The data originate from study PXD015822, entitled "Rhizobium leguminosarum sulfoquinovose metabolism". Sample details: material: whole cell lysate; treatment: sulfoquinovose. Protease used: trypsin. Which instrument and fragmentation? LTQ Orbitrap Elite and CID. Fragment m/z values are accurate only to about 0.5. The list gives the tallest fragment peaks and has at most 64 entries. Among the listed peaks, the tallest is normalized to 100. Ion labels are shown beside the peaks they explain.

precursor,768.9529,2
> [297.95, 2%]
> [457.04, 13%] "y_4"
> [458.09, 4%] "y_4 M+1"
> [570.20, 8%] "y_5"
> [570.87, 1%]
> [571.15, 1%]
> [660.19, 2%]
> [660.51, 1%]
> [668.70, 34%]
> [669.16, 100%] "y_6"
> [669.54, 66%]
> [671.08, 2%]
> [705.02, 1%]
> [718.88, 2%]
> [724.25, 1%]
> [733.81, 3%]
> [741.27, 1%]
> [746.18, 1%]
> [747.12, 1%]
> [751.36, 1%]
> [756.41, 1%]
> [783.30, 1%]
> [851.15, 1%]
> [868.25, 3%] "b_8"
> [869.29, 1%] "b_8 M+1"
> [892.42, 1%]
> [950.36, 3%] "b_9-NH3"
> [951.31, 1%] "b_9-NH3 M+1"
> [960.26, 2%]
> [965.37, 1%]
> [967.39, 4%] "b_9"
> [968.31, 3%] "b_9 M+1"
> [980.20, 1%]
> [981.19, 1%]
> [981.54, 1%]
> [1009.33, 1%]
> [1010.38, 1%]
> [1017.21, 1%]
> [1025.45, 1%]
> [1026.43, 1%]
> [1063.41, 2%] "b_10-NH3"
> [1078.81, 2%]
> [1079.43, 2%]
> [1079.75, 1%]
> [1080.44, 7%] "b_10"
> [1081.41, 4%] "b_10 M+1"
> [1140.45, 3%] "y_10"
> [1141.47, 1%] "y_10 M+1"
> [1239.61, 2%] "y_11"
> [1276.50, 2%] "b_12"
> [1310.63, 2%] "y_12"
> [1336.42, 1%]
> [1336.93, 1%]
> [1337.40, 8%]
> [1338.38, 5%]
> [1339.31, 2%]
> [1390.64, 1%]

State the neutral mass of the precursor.
Using (m/z − 1.00728) × 2, the mass is 1535.891 Da.

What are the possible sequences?
LLAVDNELVLPVNK [firm]

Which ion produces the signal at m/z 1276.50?
That's b_12 at m/z 1276.50, in other words the first 12 residues (LLAVDNELVLPV), charge 1+.

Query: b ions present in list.
b8, b9, b10 and b12.

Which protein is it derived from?
Cytochrome c oxidase subunit 2 (A4A59_33345, A0A154IAR1, Rhizobium leguminosarum), residues 173 to 186 (other genes whose proteins hold it: 11).